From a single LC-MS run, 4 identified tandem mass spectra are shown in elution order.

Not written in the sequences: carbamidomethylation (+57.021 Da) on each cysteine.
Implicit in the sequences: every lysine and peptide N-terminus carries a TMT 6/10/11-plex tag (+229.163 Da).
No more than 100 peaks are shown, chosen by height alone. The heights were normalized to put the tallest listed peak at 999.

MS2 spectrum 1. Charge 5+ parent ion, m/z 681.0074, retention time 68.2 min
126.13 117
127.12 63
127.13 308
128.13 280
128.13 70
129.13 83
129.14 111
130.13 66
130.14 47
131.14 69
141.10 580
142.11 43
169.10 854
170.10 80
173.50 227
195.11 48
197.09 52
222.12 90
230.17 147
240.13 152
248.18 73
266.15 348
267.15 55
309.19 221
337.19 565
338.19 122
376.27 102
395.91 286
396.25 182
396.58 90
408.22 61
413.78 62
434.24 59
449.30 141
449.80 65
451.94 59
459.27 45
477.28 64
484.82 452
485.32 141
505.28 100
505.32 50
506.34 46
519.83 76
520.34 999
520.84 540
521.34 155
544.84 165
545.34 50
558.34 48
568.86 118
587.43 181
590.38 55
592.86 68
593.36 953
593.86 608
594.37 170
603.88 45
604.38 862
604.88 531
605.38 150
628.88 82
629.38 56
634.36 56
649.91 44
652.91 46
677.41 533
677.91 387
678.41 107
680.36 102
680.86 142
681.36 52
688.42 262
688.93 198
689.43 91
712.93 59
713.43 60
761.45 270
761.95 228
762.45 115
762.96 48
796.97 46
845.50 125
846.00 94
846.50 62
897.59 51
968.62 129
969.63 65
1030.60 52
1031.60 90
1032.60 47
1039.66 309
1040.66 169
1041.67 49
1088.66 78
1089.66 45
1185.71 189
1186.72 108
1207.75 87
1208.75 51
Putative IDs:
#1 KPAAAAAPAPAPAPAPAPAPAPPKEEK: 0.99
Mods: only the fixed ones
Error: -1.4 ppm
Residues whose order the peaks leave open: P2-A4, P12-A15, P23-K24
What each peak is: 126.13 [reporter], 127.12 [reporter], 127.13 [reporter], 128.13 [reporter], 128.13 [reporter], 129.13 [reporter], 129.14 [reporter], 130.13 [reporter], 130.14 [reporter], 131.14 [reporter], 141.10 [internal PA-CO], 142.11 [internal PA-CO iso1], 169.10 [internal PA], 170.10 [internal PA iso1], 195.11 [internal PP], 230.17 [intact tag], 240.13 [internal PAA], 266.15 [internal PAP], 267.15 [internal PAP iso1], 337.19 [internal APAP], 338.19 [internal APAP iso1], 376.27 [y1+], 395.91 [y6+++], 396.25 [y6+++ iso1], 396.58 [y6+++ iso2], 413.78 [b4++], 434.24 [internal PAPAP], 449.30 [b5++], 449.80 [b5++ iso1], 451.94 [y8+++], 484.82 [b6++], 485.32 [b6++ iso1], 505.28 [internal PAPAPA], 505.32 [y2+], 520.34 [b7++], 520.84 [b7++ iso1], 521.34 [b7++ iso2], 544.84 [y5++], 545.34 [y5++ iso1], 568.86 [b8++], 587.43 [b1+], 593.36 [y6++], 593.86 [y6++ iso1], 594.37 [y6++ iso2], 604.38 [b9++], 604.88 [b9++ iso1], 605.38 [b9++ iso2], 628.88 [y7++], 629.38 [y7++ iso1], 634.36 [y3+], 652.91 [b10++], 677.41 [y8++], 677.91 [y8++ iso1], 678.41 [y8++ iso2], 688.42 [b11++], 688.93 [b11++ iso1], 689.43 [b11++ iso2], 712.93 [y9++], 713.43 [y9++ iso1], 761.45 [y10++], 761.95 [y10++ iso1], 762.45 [y10++ iso2], 762.96 [y10++ iso3], 796.97 [y11++], 845.50 [y12++], 846.00 [y12++ iso1], 846.50 [y12++ iso2], 897.59 [b5+], 968.62 [b6+], 969.63 [b6+ iso1], 1039.66 [b7+], 1040.66 [b7+ iso1], 1041.67 [b7+ iso2], 1088.66 [y5+], 1089.66 [y5+ iso1], 1185.71 [y6+], 1186.72 [y6+ iso1], 1207.75 [b9+], 1208.75 [b9+ iso1]

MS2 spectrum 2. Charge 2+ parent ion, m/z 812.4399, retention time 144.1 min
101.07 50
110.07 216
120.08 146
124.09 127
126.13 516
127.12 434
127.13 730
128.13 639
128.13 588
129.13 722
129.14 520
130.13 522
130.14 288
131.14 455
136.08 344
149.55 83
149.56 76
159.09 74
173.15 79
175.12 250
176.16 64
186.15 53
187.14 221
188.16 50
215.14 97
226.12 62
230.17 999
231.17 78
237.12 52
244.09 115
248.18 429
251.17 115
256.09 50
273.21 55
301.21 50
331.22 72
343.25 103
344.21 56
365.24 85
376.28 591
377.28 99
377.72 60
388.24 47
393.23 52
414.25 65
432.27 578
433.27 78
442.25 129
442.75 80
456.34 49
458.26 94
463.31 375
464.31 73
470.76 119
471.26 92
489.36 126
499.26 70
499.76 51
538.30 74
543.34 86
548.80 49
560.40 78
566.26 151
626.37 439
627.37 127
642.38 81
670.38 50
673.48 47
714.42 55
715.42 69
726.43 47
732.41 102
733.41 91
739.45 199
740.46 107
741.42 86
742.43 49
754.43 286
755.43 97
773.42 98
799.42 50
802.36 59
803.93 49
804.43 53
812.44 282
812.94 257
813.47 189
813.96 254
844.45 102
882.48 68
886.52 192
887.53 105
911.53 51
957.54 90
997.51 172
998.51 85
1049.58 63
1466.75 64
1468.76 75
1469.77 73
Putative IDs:
#1 NNIAMALEVTYR: 0.90
Mods: only the fixed ones
Error: -0.0 ppm
Residues whose order the peaks leave open: I3-A4, V9-Y11
What each peak is: 126.13 [reporter], 127.12 [reporter], 127.13 [reporter], 128.13 [reporter], 128.13 [reporter], 129.13 [reporter], 129.14 [reporter], 130.13 [reporter], 130.14 [reporter], 131.14 [reporter], 136.08 [imm. Y], 175.12 [y1+], 230.17 [intact tag], 231.17 [intact tag iso1], 344.21 [b1+], 458.26 [b2+], 538.30 [y4+], 642.38 [b4+], 773.42 [b5+], 803.93 [precursor-NH3++], 804.43 [precursor-NH3++ iso1], 812.44 [precursor++], 812.94 [precursor++ iso1], 844.45 [b6+], 957.54 [b7+]

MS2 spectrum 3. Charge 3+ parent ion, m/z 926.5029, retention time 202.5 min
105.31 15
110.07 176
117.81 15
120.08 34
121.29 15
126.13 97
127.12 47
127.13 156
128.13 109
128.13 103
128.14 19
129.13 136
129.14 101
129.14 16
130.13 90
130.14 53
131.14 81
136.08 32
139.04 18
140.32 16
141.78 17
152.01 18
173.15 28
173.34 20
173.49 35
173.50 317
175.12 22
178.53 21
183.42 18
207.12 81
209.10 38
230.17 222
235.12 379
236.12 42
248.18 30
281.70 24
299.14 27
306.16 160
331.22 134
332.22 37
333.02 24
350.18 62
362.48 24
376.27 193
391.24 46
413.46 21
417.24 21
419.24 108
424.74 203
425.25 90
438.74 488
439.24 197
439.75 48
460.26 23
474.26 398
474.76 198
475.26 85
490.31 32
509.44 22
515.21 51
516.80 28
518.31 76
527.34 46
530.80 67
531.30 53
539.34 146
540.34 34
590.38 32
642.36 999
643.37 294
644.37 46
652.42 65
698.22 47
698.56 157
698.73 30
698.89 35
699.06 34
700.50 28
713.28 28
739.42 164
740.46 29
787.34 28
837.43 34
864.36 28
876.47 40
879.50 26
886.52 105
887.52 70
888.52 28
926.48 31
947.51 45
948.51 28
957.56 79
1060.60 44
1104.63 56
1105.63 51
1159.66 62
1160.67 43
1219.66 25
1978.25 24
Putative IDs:
#1 TPVDPHAIVPSNTDFAFSLYK: 0.99
Mods: only the fixed ones
Error: +1.0 ppm
Residues whose order the peaks leave open: P2-V3, P10-T13, F17-S18
What each peak is: 110.07 [imm. H], 120.08 [imm. F], 126.13 [reporter], 127.12 [reporter], 127.13 [reporter], 128.13 [reporter], 128.13 [reporter], 128.14 [reporter], 129.13 [reporter], 129.14 [reporter], 129.14 [reporter], 130.13 [reporter], 130.14 [reporter], 131.14 [reporter], 136.08 [imm. Y], 207.12 [internal PH-CO], 209.10 [internal HA], 230.17 [intact tag], 235.12 [internal PH], 236.12 [internal PH iso1], 299.14 [internal PSN], 306.16 [internal PHA], 331.22 [b1+], 332.22 [b1+ iso1], 376.27 [y1+], 419.24 [internal PHAI], 438.74 [b6++], 439.24 [b6++ iso1], 439.75 [b6++ iso2], 474.26 [b7++], 474.76 [b7++ iso1], 475.26 [b7++ iso2], 515.21 [internal PSNTD], 518.31 [internal PHAIV], 527.34 [b3+], 530.80 [b8++], 531.30 [b8++ iso1], 539.34 [y2+], 540.34 [y2+ iso1], 642.36 [b4+], 643.37 [b4+ iso1], 644.37 [b4+ iso2], 652.42 [y3+], 739.42 [b5+], 837.43 [b14++], 876.47 [b6+], 886.52 [y5+], 887.52 [y5+ iso1], 888.52 [y5+ iso2], 947.51 [b7+], 957.56 [y6+], 1060.60 [b8+], 1104.63 [y7+], 1105.63 [y7+ iso1], 1159.66 [b9+], 1160.67 [b9+ iso1], 1219.66 [y8+]

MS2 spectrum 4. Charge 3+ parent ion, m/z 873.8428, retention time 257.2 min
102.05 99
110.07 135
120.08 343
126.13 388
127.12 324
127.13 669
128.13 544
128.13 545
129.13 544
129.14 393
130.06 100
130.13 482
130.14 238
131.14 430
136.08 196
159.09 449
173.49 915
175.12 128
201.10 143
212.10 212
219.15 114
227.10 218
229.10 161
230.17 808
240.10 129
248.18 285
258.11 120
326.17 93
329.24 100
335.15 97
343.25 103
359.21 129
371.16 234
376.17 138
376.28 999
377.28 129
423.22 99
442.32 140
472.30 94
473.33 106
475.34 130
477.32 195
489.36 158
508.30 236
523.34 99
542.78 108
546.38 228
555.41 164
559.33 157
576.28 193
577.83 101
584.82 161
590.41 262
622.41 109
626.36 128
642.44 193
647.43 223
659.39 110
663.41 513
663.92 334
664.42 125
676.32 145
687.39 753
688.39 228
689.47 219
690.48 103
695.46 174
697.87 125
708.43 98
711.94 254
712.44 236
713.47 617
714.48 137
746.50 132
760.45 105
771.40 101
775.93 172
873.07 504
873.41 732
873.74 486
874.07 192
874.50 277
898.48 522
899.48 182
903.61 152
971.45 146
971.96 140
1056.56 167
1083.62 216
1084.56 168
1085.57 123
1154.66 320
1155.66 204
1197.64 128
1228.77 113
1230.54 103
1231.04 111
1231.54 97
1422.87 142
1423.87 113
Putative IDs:
#1 EISQPNWIPPPEVTLVLTK: 0.99
Mods: only the fixed ones
Error: -0.9 ppm
Residues whose order the peaks leave open: P5-N6, P11-V13, T14-L15
What each peak is: 102.05 [imm. E], 126.13 [reporter], 127.12 [reporter], 127.13 [reporter], 128.13 [reporter], 128.13 [reporter], 129.13 [reporter], 129.14 [reporter], 130.13 [reporter], 130.14 [reporter], 131.14 [reporter], 159.09 [imm. W], 230.17 [intact tag], 326.17 [internal PEV], 359.21 [b1+], 376.28 [y1+], 377.28 [y1+ iso1], 423.22 [internal PPEV], 472.30 [b2+], 477.32 [y2+], 559.33 [b3+], 590.41 [y3+], 659.39 [a4+], 663.41 [y10++], 663.92 [y10++ iso1], 664.42 [y10++ iso2], 687.39 [b4+], 688.39 [b4+ iso1], 689.47 [y4+], 690.48 [y4+ iso1], 711.94 [y11++], 712.44 [y11++ iso1], 898.48 [b6+], 899.48 [b6+ iso1], 903.61 [y6+], 1056.56 [a7+], 1084.56 [b7+], 1085.57 [b7+ iso1], 1197.64 [b8+], 1228.77 [y9+], 1422.87 [y11+], 1423.87 [y11+ iso1]

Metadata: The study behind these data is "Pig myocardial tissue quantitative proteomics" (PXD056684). Origin (species): Sus scrofa domesticus. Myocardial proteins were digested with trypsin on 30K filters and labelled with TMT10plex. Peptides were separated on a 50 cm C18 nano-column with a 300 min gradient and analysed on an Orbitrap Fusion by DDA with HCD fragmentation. Conditions of this sample: strain: Large White; material: myocardial tissue. The digest was prepared with trypsin. Data were collected with HCD fragmentation on Orbitrap Fusion.